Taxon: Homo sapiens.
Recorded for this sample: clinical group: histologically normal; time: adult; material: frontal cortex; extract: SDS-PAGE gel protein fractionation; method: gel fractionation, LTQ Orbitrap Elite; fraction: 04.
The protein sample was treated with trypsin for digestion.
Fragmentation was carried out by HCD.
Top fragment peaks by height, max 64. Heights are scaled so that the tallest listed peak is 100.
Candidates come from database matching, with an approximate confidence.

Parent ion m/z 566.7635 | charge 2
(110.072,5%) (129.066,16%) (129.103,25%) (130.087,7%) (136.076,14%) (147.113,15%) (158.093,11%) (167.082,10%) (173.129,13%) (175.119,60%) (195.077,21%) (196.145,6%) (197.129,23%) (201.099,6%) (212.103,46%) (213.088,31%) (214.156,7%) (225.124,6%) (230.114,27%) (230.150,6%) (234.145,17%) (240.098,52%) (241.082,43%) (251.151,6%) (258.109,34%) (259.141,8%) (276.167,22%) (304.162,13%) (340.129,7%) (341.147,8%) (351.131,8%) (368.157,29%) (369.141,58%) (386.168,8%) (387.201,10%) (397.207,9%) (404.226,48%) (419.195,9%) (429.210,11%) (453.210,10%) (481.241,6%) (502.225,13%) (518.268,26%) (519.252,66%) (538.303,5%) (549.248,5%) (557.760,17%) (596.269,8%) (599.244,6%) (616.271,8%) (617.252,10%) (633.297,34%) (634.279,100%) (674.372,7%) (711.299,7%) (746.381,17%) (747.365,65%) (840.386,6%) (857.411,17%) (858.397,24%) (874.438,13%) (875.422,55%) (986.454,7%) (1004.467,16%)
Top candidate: QEQIDN[+0.9840]QTR 90%; else QEQIDNQ[+0.9840]TR 5%
Mods: deamidation on N6 | Calculated mass: 1131.5156 Da | Share of listed intensity explained: 64% | Bond coverage: 8 of 8 | Protein: Spectrin alpha chain, non-erythrocytic 1 (SPTAN1, Q13813) | Organism: Homo sapiens | Precursor neutral mass: 1131.512 Da
Identified fragments (best match): 175.119 -> y1; 276.167 -> y2; 404.226 -> y3; 519.252 -> y4; 634.279 -> y5; 747.365 -> y6; 875.422 -> y7; 1004.467 -> y8; 258.109 -> b2; 386.168 -> b3; 158.093 -> y1-NH3; 259.141 -> y2-NH3; 387.201 -> y3-NH3; 502.225 -> y4-NH3; 616.271 -> y5-H2O; 617.252 -> y5-NH3; 857.411 -> y7-H2O; 858.397 -> y7-NH3; 429.210 -> y7-H2O++; 986.454 -> y8-H2O; 240.098 -> b2-H2O; 241.082 -> b2-NH3; 368.157 -> b3-H2O; 369.141 -> b3-NH3; 481.241 -> b4-H2O; 596.269 -> b5-H2O; 711.299 -> b6-H2O; 230.114 -> a2; 557.760 -> precursor-H2O++